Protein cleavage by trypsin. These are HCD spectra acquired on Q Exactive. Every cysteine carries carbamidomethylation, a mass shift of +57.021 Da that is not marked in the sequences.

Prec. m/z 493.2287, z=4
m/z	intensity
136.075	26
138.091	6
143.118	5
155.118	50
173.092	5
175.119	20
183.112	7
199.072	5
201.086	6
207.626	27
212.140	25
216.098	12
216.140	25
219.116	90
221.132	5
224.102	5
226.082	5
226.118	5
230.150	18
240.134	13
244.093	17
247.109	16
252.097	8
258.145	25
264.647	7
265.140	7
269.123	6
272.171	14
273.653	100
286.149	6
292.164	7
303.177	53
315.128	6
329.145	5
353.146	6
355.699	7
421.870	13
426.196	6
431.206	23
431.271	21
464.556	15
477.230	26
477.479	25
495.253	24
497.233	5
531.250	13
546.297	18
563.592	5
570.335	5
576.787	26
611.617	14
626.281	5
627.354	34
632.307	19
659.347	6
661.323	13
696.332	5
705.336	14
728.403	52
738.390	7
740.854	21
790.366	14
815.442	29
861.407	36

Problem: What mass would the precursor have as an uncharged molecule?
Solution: Using (m/z − 1.00728) × 4, the mass is 1968.886 Da.

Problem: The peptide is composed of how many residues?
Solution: 16 residues long.

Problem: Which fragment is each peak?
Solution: 175.119 is y1, 303.177 is y2, 431.271 is y3, 216.140 is y3²⁺, 546.297 is y4, 273.653 is y4²⁺, 661.323 is y5, 790.366 is y6, 861.407 is y7, 431.206 is y7²⁺, 495.253 is y8²⁺, 576.787 is y9²⁺, 705.336 is y11²⁺, 740.854 is y12²⁺, 247.109 is b2, 286.149 is y2-NH3, 207.626 is y3-NH3²⁺, 264.647 is y4-H2O²⁺, 265.140 is y4-NH3²⁺, 632.307 is y10-NH3²⁺, 696.332 is y11-H2O²⁺, 183.112 is b2-CH4SO, 426.196 is b4-CH4SO, 497.233 is b5-CH4SO, 626.281 is b6-CH4SO, 219.116 is a2, 477.230 is precursor-CH4SO⁴⁺, 173.092 is int EA-CO, 201.086 is int EA, 216.098 is int NE-CO, 226.082 is int NE-H2O, 244.093 is int NE, 292.164 is int YK, 315.128 is int NEA, 329.145 is int AEQ, 136.075 is immonium Y, 477.479 is precursor-CH4SO⁴⁺ 13C

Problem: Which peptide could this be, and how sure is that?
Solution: M[+15.9949]VNEAEQYKAEDDKQR [near certain]

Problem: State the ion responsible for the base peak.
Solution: The peak at m/z 273.653 is assigned to y4²⁺, which represents the last 4 residues (DKQR), charge 2+.